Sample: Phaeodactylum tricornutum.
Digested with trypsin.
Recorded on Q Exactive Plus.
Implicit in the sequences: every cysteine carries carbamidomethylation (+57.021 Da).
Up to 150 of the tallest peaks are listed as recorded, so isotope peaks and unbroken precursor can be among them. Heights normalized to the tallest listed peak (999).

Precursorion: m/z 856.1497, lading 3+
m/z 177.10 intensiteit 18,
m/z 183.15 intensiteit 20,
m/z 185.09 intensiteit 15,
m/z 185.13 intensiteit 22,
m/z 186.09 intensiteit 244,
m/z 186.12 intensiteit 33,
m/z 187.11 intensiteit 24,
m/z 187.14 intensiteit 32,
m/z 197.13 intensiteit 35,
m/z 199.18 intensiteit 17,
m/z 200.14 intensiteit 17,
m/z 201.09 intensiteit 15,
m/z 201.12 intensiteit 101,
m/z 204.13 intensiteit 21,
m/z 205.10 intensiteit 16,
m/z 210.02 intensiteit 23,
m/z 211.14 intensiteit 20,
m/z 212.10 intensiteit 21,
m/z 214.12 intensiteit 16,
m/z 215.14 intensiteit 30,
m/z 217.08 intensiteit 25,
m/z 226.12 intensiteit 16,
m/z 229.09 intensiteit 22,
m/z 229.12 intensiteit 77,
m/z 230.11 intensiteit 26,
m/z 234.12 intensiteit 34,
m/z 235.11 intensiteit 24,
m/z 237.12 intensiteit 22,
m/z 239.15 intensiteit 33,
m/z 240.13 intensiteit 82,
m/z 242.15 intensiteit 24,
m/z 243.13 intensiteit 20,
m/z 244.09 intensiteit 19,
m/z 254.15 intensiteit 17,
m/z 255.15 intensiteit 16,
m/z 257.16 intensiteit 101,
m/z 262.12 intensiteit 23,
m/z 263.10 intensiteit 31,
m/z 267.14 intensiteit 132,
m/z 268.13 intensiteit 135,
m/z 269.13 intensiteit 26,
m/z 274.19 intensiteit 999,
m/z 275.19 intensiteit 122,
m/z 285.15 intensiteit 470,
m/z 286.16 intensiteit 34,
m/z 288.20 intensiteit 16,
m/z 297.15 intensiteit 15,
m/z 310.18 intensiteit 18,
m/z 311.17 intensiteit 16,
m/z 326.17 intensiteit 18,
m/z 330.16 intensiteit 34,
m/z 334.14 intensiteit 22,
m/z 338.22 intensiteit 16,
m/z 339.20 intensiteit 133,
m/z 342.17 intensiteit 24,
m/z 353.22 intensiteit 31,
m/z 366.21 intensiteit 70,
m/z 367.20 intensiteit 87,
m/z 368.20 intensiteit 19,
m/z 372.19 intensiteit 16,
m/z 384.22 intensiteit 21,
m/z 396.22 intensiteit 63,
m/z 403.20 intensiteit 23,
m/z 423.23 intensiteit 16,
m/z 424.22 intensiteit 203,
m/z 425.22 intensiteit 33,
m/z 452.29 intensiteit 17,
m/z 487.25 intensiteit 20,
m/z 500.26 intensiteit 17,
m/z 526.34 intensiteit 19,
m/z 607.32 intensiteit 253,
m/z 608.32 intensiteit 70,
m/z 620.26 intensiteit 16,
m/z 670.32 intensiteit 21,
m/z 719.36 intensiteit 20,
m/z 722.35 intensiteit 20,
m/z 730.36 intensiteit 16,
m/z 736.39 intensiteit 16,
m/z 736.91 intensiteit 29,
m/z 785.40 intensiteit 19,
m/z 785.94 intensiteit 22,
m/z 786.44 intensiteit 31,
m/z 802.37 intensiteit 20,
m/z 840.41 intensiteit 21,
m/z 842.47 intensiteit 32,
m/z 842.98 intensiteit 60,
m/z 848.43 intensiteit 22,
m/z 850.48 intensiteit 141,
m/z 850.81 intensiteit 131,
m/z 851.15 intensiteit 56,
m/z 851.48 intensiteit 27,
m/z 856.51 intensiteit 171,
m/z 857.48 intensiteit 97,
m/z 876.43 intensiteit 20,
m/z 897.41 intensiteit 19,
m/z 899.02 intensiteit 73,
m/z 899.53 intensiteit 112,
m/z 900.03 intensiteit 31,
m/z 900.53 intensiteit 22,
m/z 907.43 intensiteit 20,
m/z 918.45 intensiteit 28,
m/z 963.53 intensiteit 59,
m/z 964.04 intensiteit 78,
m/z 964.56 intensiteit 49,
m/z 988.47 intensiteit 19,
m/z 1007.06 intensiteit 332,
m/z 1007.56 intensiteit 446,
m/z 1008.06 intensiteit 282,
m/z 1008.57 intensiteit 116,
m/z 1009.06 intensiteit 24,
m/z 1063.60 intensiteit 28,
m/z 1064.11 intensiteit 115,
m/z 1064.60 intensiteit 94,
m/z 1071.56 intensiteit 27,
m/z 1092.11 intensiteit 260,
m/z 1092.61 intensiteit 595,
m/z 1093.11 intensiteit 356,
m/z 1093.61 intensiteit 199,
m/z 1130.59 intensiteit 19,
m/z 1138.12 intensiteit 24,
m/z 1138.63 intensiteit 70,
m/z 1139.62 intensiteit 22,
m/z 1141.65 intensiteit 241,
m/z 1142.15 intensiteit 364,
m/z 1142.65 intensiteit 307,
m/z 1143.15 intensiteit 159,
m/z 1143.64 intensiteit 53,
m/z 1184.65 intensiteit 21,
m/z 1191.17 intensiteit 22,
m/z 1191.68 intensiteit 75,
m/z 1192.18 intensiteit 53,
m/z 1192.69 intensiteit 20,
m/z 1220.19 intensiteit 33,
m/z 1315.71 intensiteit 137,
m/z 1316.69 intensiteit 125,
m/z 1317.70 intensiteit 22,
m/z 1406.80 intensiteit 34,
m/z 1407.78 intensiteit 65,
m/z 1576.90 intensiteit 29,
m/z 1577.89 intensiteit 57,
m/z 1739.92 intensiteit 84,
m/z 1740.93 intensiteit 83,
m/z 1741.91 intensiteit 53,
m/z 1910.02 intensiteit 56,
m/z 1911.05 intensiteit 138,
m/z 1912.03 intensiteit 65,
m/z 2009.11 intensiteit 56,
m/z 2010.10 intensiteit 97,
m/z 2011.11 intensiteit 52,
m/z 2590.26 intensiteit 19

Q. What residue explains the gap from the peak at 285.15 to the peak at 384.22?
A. The gap is 99.07, which matches valine (V), residue mass 99.07.

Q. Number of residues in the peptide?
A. Length: 24 residues.

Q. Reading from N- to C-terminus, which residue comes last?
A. Residue: arginine (R).

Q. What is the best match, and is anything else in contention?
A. QGVVGISEIIVRPGLINVDFADVR (secure, 99%)

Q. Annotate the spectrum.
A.
  274.19 y(2)
  607.32 y(5)
  722.35 y(6)
  1315.71 y(12)
  736.39 y(13)^2+
  785.94 y(14)^2+
  842.47 y(15)^2+
  899.02 y(16)^2+
  963.53 y(17)^2+
  1007.06 y(18)^2+
  1063.60 y(19)^2+
  1092.11 y(20)^2+
  1141.65 y(21)^2+
  1191.17 y(22)^2+
  186.09 b(2)
  285.15 b(3)
  384.22 b(4)
  372.19 y(3)-NH3
  267.14 b(3)-H2O
  268.13 b(3)-NH3
  366.21 b(4)-H2O
  367.20 b(4)-NH3
  423.23 b(5)-H2O
  424.22 b(5)-NH3
  1138.12 b(22)-H2O^2+
  1138.63 b(22)-NH3^2+
  257.16 a(3)
  850.48 precursor-NH3^3+
  186.12 internal NV-CO
  201.12 internal IS
  214.12 internal NV
  215.14 internal EI-CO
  217.08 internal SE
  235.11 internal DF-CO
  243.13 internal EI
  263.10 internal DF
  330.16 internal ISE
  334.14 internal DFA
  269.13 b(3)-NH3 iso1
  275.19 y(2) iso1
  286.16 b(3) iso1
  368.20 b(4)-NH3 iso1
  425.22 b(5)-NH3 iso1
  608.32 y(5) iso1
  786.44 y(14)^2+ iso1
  842.98 y(15)^2+ iso1
  850.81 precursor-NH3^3+ iso1
  851.15 precursor-NH3^3+ iso2
  851.48 precursor-NH3^3+ iso3
  899.53 y(16)^2+ iso1
  900.03 y(16)^2+ iso2
  900.53 y(16)^2+ iso3
  964.04 y(17)^2+ iso1
  1007.56 y(18)^2+ iso1
  1008.06 y(18)^2+ iso2
  1092.61 y(20)^2+ iso1
  1093.11 y(20)^2+ iso2
  1093.61 y(20)^2+ iso3
  1142.15 y(21)^2+ iso1
  1142.65 y(21)^2+ iso2
  1143.15 y(21)^2+ iso3

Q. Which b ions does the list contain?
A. b2, b3 and b4.

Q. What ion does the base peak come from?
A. The peak at m/z 274.19 belongs to y(2), i.e. the last 2 residues (VR), charge 1+.